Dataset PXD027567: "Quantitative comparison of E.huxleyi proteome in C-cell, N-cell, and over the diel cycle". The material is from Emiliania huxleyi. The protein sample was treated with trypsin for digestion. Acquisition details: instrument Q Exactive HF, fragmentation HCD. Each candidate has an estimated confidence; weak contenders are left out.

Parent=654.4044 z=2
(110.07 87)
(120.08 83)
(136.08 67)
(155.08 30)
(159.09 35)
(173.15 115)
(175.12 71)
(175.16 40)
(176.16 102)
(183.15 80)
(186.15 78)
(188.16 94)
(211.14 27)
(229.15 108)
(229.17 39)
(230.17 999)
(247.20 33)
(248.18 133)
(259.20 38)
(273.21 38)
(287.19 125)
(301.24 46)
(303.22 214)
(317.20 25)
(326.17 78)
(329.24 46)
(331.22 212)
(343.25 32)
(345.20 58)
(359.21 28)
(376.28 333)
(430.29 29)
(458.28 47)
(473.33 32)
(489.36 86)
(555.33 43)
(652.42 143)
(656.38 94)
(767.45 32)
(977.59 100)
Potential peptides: {"[+229.1629]-TPLDYLK[+229.1629]": "98%"}
Mods: a TMT 6/10/11-plex tag on the N-terminus and a TMT 6/10/11-plex tag on K7 | Formula: C56[13C]8H104N10[15N]2O16 | Precursor error: +3.1 ppm | Explained intensity: 57% | Backbone bonds with an ion: 5 of 6 | From protein: Uncharacterized protein (EHUX00137_LOCUS41803, A0A7S3X228) | Location: 142-148 | Organism: Emiliania huxleyi | Precursor neutral mass: 1306.794 Da
Peak annotations:
(110.07 87) [none]
(120.08 83) [none]
(136.08 67) [immonium Y]
(155.08 30) [none]
(159.09 35) [none]
(173.15 115) [none]
(175.12 71) [none]
(175.16 40) [none]
(176.16 102) [none]
(183.15 80) [none]
(186.15 78) [none]
(188.16 94) [none]
(211.14 27) [none]
(229.15 108) [none]
(229.17 39) [none]
(230.17 999) [cleaved tag]
(247.20 33) [none]
(248.18 133) [none]
(259.20 38) [none]
(273.21 38) [none]
(287.19 125) [none]
(301.24 46) [none]
(303.22 214) [a1]
(317.20 25) [none]
(326.17 78) [internal-PLD]
(329.24 46) [none]
(331.22 212) [b1]
(343.25 32) [none]
(345.20 58) [none]
(359.21 28) [none]
(376.28 333) [y1]
(430.29 29) [none]
(458.28 47) [none]
(473.33 32) [none]
(489.36 86) [y2]
(555.33 43) [none]
(652.42 143) [y3]
(656.38 94) [b4]
(767.45 32) [y4]
(977.59 100) [y6]